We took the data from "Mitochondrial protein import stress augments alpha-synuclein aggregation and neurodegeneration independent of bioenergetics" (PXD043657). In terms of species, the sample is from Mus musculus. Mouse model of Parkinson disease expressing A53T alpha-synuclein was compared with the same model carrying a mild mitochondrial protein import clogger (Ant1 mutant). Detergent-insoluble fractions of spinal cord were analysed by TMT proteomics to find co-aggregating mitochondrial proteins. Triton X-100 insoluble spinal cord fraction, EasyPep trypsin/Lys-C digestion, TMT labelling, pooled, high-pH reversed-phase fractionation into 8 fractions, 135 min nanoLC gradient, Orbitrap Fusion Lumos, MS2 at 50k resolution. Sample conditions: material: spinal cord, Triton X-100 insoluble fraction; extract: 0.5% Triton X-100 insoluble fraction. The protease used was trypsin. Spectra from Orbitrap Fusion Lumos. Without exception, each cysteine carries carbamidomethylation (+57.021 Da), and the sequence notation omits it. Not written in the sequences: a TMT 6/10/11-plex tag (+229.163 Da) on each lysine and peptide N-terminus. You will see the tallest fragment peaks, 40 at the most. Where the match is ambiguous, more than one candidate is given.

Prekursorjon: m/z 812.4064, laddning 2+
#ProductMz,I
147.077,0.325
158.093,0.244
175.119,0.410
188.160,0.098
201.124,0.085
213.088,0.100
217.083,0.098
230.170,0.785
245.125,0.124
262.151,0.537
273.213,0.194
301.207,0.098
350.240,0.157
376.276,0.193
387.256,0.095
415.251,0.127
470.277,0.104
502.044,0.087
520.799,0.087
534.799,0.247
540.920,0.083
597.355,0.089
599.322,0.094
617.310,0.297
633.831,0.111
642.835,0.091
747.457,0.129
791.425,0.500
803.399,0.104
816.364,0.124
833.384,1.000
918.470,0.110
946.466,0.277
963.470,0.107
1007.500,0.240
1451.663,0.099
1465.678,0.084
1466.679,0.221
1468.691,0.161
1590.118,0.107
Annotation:
175.119 → y1
262.151 → y2
791.425 → y7
1007.500 → y9
301.207 → b1
415.251 → b2
617.310 → b4
833.384 → b6
946.466 → b7
158.093 → y1-NH3
245.125 → y2-NH3
816.364 → b6-NH3
273.213 → a1
387.256 → a2
918.470 → a7
803.399 → parent-H2O++
201.124 → internal VT
217.083 → internal DT
230.170 → cleaved tag
Candidate peptides:
1. ANSDTDLVTSESR | 99%
Monoisotopic mass: 1622.7950 Da; Cleavages seen: 7 of 12; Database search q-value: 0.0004; Protein's organism: Mus musculus; Neutral mass: 1622.798 Da; Residues the ladder does not order: S3-D4, T5-D6, V8-E11